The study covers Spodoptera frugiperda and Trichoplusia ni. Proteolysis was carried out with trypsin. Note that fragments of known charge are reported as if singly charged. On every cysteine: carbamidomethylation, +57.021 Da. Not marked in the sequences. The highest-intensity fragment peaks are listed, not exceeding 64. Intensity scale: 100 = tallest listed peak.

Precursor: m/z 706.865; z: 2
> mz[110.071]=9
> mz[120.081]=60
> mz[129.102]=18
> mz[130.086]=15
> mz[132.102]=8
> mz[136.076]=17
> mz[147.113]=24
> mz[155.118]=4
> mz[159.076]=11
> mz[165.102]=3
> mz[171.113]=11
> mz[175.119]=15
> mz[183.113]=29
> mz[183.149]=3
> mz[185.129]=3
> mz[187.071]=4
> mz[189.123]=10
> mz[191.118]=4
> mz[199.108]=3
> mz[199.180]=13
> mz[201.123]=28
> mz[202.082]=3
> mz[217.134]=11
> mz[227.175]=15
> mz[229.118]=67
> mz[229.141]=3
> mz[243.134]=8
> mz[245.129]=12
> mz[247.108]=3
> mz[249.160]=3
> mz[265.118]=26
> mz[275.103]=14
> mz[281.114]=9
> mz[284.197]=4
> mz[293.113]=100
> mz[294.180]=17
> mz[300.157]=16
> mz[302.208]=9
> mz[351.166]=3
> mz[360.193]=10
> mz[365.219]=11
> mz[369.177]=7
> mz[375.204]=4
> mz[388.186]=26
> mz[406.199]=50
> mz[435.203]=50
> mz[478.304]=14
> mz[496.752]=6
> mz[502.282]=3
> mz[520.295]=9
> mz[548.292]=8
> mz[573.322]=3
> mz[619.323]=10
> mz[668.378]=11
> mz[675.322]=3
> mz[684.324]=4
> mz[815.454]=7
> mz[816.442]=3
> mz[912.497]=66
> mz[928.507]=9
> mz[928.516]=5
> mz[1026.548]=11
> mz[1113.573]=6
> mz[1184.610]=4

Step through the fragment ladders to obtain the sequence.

The precursor is at m/z 706.865, its charge is 2+, and its neutral mass is 1411.715 Da.

The y ions, taken from the C-terminus, build up from water plus a proton (19.018):
y1 147.113: +128.095 = K
y2 294.180: +147.067 = F
y3 365.219: +71.039 = A
y4 478.304: +113.085 = L/I
y5 668.378: +190.074 = W(+3.99)
y6 815.454: +147.076 = F
y7 912.497: +97.043 = P
y8 1026.548: +114.051 = N
y9 1113.573: +87.025 = S
y10 1184.610: +71.037 = A
From the last y ion to the intact peptide (MH+): 228.11 = possibly D + L/I, or E + V, or M + P (order not shown)

We read the b series from the N-terminus, starting from a proton (1.007):
b2 229.118: +228.111 = possibly D + L/I, or E + V, or M + P (order not shown)
b3 300.157: +71.039 = A

From these steps alone: (228.111 Da)ASNPFW[Trp->Kynurenin]LAFK. L stands for leucine or isoleucine, which have the same mass.

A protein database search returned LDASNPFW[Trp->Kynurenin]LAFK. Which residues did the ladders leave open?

Gap 228.111 -> LD (228.111)
Total: 1411.714 Da calculated, 1411.715 Da from the precursor.

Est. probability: 90%
Ion assignments:
m/z 120.081: imm. F
m/z 129.102: y1-H2O
m/z 130.086: y1-NH3
m/z 147.113: y1
m/z 201.123: a2
m/z 229.118: b2
m/z 294.180: y2
m/z 300.157: b3
m/z 365.219: y3
m/z 369.177: b4-H2O
m/z 375.204: internal-W[Trp->Kynurenin]LA
m/z 435.203: internal-PFW[Trp->Kynurenin]
m/z 478.304: y4
m/z 548.292: y9-H2O^2
m/z 619.323: internal-PFW[Trp->Kynurenin]LA
m/z 668.378: y5
m/z 815.454: y6
m/z 912.497: y7
m/z 1026.548: y8
m/z 1113.573: y9
m/z 1184.610: y10